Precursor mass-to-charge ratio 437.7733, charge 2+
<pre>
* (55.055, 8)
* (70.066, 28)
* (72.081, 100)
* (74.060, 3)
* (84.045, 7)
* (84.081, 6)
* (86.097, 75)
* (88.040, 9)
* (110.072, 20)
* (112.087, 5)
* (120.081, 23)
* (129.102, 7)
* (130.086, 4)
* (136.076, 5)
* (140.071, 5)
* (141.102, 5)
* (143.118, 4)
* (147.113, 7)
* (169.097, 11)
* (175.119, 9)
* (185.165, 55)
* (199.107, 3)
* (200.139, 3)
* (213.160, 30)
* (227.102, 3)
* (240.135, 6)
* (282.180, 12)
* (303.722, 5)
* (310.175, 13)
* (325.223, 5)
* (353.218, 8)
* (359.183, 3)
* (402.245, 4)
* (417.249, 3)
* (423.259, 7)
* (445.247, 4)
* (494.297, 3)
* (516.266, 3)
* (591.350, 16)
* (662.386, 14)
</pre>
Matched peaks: y1 +K at 147.113, y2 +Y at 310.175, y3 +L at 423.259, y4 +A at 494.297, y5 +P at 591.350, y6 +A at 662.386, b2 +VL at 213.160, y1-H2O at 129.102, y1-NH3 at 130.086, a2 at 185.165, AP-CO internal at 141.102, AP internal at 169.097, APA internal at 240.135, LAP internal at 282.180, LAPA internal at 353.218, PALY internal at 445.247, imm(P) at 70.066, imm(V) at 72.081, imm(K-NH3) at 84.081, imm(L/I) at 86.097, imm(Y) at 136.076
Peptide: VLAPALYK
ID confidence: 99%
PTMs: none
Chemical formula: C43H71N9O10
Calculated mass: 873.5324 Da
Precursor error: -0.4 ppm
Bonds covered: 6 of 7
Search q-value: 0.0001
Organism: Fructobacillus tropaeoli

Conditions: Species: Fructobacillus tropaeoli. Conditions of this sample: strain: CRL 2034; material: cell-free extract; medium: MRSf; time: 24 h growth; extract: size-exclusion chromatography selenium peak fraction, trypsin digest. The peptides result from digestion with trypsin. MS/MS on Q Exactive HF, fragmentation by HCD.